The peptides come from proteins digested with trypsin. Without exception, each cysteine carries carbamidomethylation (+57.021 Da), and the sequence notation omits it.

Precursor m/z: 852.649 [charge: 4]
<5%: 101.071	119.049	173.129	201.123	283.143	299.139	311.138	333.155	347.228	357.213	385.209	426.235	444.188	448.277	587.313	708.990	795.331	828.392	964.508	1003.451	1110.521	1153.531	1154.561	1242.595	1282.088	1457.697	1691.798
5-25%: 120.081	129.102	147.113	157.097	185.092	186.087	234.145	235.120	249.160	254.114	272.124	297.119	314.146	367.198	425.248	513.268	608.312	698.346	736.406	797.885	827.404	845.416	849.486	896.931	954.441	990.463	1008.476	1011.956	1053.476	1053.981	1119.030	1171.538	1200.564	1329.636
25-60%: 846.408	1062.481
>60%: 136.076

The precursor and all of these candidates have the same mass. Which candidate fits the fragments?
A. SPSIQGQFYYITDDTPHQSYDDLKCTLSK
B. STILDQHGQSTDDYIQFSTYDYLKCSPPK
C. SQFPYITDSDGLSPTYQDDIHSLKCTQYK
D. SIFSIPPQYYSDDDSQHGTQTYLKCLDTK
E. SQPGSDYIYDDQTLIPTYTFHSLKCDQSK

Answer: A
Matched b and y ions stand at 30 for A, 2 for B, 2 for C, 3 for D and 2 for E.

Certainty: 0.99
Fragment ions: 101.07 [Q immonium]; 120.08 [F immonium]; 129.10 [y1-H2O]; 136.08 [Y immonium]; 147.11 [y1]; 157.10 [a2]; 173.13 [int SI-CO]; 185.09 [b2]; 186.09 [int QG]; 201.12 [int SI]; 234.15 [y2]; 235.12 [int PH]; 254.11 [b3-H2O]; 272.12 [b3]; 283.14 [int FY-CO]; 311.14 [int FY]; 314.15 [int QGQ]; 333.16 [int GQF]; 347.23 [y3]; 357.21 [a4]; 367.20 [b4-H2O]; 385.21 [b4]; 425.25 [y7^2+]; 426.24 [int PSIQ]; 448.28 [y4]; 513.27 [b5]; 608.31 [y5]; 698.35 [b7]; 736.41 [y6]; 797.89 [y13^2+]; 827.40 [b8-H2O]; 828.39 [b8-NH3]; 845.42 [b8]; 846.41 [y14^2+]; 849.49 [y7]; 896.93 [y15^2+]; 954.44 [y16^2+]; 964.51 [y8]; 990.46 [b9-H2O]; 1003.45 [y17-NH3^2+]; 1008.48 [b9]; 1011.96 [y17^2+]; 1053.48 [y18-H2O^2+]; 1053.98 [y18-NH3^2+]; 1062.48 [y18^2+]; 1110.52 [y19-NH3^2+]; 1119.03 [y19^2+]; 1153.53 [b10-H2O]; 1171.54 [b10]; 1200.56 [y20^2+]; 1242.60 [y10]; 1282.09 [y21^2+]; 1329.64 [y11]; 1457.70 [y12]; 1691.80 [y14]